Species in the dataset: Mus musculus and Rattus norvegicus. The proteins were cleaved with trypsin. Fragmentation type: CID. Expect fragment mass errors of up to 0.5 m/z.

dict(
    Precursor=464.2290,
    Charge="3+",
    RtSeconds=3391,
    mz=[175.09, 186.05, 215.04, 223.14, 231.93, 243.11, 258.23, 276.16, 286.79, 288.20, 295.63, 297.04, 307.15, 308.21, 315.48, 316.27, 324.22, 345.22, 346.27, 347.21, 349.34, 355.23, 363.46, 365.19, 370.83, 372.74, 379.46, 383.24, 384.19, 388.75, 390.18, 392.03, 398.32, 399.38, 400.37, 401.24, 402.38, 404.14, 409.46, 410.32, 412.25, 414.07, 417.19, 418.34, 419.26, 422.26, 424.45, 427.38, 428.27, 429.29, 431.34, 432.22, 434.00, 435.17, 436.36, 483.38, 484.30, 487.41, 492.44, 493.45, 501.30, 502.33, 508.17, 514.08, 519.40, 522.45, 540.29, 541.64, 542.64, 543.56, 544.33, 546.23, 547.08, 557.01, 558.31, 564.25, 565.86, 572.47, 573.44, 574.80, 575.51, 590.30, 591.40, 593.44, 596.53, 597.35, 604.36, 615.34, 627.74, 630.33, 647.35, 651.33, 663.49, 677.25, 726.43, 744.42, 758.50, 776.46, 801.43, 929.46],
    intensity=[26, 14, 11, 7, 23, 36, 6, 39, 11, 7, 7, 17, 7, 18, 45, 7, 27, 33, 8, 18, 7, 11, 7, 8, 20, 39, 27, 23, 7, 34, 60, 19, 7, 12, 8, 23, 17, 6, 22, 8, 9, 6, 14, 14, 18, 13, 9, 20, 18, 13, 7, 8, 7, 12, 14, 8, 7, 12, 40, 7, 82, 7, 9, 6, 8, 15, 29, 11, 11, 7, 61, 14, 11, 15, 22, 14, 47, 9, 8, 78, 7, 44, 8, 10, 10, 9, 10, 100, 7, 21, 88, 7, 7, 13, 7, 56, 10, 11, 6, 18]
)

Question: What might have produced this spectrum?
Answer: LEFPGAEGQWTR
Confidence in the match: firm, 99%
Runners-up: none close

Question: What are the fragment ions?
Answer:
mz,ion
175.09,y1
243.11,b2
258.23,y2-H2O
276.16,y2
295.63,y4++
308.21,b6++
372.74,b7++
388.75,y6++
390.18,b3
401.24,b8++
424.45,y7++
501.30,y9++
544.33,b5
558.31,b10++
574.80,y10++
590.30,y4
591.40,y4 M+1
615.34,b6
630.33,y5-NH3 or y11-H2O++
647.35,y5
726.43,b7-H2O
744.42,b7
801.43,b8
929.46,b9

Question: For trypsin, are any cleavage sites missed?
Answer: None were missed.

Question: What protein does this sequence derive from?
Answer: Neurexin-1 (Nrxn1, Q9CS84, Mus musculus), residues 31 to 42; the same sequence is also encoded elsewhere (other genes: 1).

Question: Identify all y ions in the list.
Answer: y1, y2, y4, y5, y6, y7, y9 and y10.

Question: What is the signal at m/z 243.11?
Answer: m/z 243.11 corresponds to b2, i.e. the first 2 residues (LE), charge 1+.